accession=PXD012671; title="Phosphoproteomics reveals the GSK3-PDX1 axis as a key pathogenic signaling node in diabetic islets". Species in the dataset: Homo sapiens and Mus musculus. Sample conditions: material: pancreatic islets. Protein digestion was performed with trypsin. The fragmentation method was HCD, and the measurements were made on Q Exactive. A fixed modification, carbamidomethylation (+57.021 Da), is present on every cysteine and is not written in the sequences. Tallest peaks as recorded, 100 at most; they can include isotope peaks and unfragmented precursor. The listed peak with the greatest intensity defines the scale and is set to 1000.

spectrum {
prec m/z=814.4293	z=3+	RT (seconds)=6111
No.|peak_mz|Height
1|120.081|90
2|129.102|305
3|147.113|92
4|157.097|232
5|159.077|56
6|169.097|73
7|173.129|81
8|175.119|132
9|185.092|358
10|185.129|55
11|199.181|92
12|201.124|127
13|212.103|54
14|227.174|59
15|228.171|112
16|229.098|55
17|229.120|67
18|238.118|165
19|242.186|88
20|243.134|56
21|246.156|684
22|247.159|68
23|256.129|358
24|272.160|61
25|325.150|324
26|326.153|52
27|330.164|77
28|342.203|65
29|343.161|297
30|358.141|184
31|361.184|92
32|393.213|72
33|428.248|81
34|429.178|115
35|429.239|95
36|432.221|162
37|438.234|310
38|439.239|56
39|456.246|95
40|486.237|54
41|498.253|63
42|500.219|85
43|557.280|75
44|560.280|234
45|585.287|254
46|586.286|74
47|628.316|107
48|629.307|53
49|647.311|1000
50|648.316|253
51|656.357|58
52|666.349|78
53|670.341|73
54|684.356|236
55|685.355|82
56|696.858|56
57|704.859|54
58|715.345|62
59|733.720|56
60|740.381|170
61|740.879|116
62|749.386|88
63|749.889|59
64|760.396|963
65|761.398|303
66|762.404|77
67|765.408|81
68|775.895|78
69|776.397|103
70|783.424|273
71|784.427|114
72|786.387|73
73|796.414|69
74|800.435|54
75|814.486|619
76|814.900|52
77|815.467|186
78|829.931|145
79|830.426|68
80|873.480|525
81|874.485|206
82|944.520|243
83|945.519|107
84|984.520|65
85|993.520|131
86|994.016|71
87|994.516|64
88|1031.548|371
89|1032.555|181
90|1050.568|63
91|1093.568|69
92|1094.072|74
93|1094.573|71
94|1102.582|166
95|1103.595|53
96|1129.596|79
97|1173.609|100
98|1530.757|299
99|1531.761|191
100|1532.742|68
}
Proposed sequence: SPASIEVVKPMEAASAILSQADAR
Match probability: 99%
PTMs: none
Precursor error: +1.2 ppm
Explained intensity: 82%
Cleavages seen: 19 of 23
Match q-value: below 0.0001
Protein: Guanine nucleotide-binding protein-like 3 (GNL3, Q9BVP2)
Order taken from the database: S1-P2, P10-A13
Peak identities: 175.12 -> y1+ +R; 246.16 -> y2+ +A; 361.18 -> y3+ +D; 432.22 -> y4+ +A; 560.28 -> y5+ +Q; 647.31 -> y6+ +S; 760.40 -> y7+ +L; 873.48 -> y8+ +I; 944.52 -> y9+ +A; 1031.55 -> y10+ +S; 1102.58 -> y11+ +A; 1530.76 -> y15+; 829.93 -> y16++ +K; 993.52 -> y19++ +EVV; 185.09 -> b2+ +SP; 256.13 -> b3+ +A; 343.16 -> b4+ +S; 456.25 -> b5+ +I; 585.29 -> b6+ +E; 684.36 -> b7+ +V; 783.42 -> b8+ +V; 749.39 -> b15++; 629.31 -> y6-H2O+; 984.52 -> y19-H2O++; 238.12 -> b3-H2O+; 325.15 -> b4-H2O+; 438.23 -> b5-H2O+; 666.35 -> b7-H2O+; 765.41 -> b8-H2O+; 696.86 -> b14-H2O++; 740.38 -> b15-H2O++; 775.90 -> b16-H2O++; 776.40 -> b16-NH3++; 157.10 -> a2+; 428.25 -> a5+; 656.36 -> a7+; 159.08 -> internal-AS; 169.10 -> internal-PA; 173.13 -> internal-SI-CO; 185.13 -> internal-AI; 199.18 -> internal-IL-CO; 201.12 -> internal-SI; 227.17 -> internal-IL; 228.17 -> internal-VK; 229.12 -> internal-EV; 243.13 -> internal-IE; 272.16 -> internal-ASI; 330.16 -> internal-SIE; 342.20 -> internal-IEV; 358.14 -> internal-PME; 429.18 -> internal-PMEA; 486.24 -> internal-KPME; 498.25 -> internal-PASIE; 500.22 -> internal-PMEAA; 247.16 -> y2+ iso1; 326.15 -> b4-H2O+ iso1; 439.24 -> b5-H2O+ iso1; 586.29 -> b6+ iso1; 648.32 -> y6+ iso1; 685.36 -> b7+ iso1; 740.88 -> b15-H2O++ iso1; 749.89 -> b15++ iso1; 761.40 -> y7+ iso1; 762.40 -> y7+ iso2; 784.43 -> b8+ iso1; 830.43 -> y16++ iso1; 874.49 -> y8+ iso1; 945.52 -> y9+ iso1; 994.02 -> y19++ iso1; 994.52 -> y19++ iso2; 1032.56 -> y10+ iso1; 1103.60 -> y11+ iso1; 1531.76 -> y15+ iso1